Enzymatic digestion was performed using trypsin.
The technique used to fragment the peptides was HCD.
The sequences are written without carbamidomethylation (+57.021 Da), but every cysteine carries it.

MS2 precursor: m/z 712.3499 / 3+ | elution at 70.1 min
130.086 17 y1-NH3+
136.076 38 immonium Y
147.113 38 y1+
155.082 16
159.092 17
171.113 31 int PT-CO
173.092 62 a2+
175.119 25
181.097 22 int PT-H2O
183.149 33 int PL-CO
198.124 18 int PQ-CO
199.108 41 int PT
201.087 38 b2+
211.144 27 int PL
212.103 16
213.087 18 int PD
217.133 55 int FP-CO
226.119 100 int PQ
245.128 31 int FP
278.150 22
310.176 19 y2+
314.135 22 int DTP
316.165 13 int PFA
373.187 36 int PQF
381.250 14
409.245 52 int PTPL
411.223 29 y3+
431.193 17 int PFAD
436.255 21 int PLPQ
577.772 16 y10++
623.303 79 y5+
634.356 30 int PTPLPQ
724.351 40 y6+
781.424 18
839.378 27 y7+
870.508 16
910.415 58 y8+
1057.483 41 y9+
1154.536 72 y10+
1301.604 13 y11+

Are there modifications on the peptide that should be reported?
No reportable modification.

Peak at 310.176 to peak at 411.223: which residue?
Difference 101.047, in line with threonine (T) (residue mass 101.048).

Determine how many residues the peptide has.
19 amino acid residues.

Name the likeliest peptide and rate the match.
1. AEPTPLPQFPFADTPDTYK (0.99)

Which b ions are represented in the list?
b2.

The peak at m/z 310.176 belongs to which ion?
m/z 310.176 is labelled y2+, which refers to the last 2 residues (YK), charge 1+.

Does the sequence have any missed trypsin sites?
None.

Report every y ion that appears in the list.
y1, y2, y3, y5, y6, y7, y8, y9, y10 and y11.